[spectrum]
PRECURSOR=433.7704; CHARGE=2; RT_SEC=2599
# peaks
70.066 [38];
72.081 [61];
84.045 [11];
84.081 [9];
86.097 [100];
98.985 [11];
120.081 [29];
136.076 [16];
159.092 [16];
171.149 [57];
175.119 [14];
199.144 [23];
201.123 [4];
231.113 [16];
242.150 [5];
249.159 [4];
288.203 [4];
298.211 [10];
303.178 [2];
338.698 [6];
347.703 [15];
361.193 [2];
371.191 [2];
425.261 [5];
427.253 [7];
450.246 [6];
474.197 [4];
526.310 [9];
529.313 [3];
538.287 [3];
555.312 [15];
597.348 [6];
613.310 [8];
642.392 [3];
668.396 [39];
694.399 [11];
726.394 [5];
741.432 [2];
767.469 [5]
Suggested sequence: VVLLAEGR(+10) (uncertain); VVILAEGR(+10) (uncertain)
Measured neutral mass: 865.526 Da
Interpreted peaks (best match): 242.15 y2, 371.19 y3, 555.31 y5, 668.40 y6, 767.47 y7, 199.14 b2, 538.29 y5-NH3, 171.15 a2, 425.26 precursor-NH3++, 298.21 internal-LLA, 427.25 internal-LLAE, 72.08 V immonium, 84.05 E-H2O immonium, 86.10 L/I immonium

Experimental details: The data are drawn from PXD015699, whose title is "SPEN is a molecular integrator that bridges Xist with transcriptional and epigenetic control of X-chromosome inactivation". Sample species: Mus musculus. Sample details: material: nuclear extract; extract: GFP-trap immunoprecipitate. enzyme=trypsin. Acquisition details: instrument Q Exactive HF-X, fragmentation HCD.